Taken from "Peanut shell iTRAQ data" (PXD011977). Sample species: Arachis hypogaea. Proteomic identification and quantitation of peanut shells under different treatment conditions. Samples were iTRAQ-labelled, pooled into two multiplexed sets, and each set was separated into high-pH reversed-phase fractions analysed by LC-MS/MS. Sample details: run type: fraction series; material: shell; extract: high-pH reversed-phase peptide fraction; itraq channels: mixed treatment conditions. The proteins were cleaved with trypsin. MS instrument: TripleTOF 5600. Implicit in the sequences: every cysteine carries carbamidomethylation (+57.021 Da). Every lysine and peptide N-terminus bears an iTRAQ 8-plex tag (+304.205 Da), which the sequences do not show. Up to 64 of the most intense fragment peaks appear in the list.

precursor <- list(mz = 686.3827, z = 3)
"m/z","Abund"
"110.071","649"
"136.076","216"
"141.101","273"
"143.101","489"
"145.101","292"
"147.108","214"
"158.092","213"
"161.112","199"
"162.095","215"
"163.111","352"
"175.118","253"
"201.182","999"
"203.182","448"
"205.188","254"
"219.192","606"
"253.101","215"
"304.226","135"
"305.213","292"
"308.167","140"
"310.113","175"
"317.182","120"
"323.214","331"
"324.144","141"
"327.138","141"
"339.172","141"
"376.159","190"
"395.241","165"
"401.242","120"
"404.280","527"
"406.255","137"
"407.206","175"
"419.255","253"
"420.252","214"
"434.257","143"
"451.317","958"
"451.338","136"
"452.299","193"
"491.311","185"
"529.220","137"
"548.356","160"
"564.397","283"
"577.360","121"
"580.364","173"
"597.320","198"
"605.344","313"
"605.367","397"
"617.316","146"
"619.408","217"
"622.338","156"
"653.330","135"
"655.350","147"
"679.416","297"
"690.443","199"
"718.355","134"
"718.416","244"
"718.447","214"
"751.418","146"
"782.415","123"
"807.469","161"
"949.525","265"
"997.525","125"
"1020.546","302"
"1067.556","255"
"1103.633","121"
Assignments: 451.317: y1, 564.397: y2, 679.416: y3, 404.280: b1, 491.311: b2, 605.367: b3, 718.447: b4, 949.525: b7, 1020.546: b8, 395.241: y4-H2O^2, 577.360: a3, 690.443: a4, 305.213: intact tag
Putative IDs: {"VSNISSGATEQDLK": "99%"}
Formula: C73[13C]14H149N23[15N]2O31
Theoretical neutral mass: 2056.1262 Da
Precursor mass error: +0.0 ppm
Matched intensity: 26%
Bond coverage: 9 of 13
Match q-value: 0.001
Protein match: RRM domain-containing protein (Ahy_A03g016111, A0A445E2B4)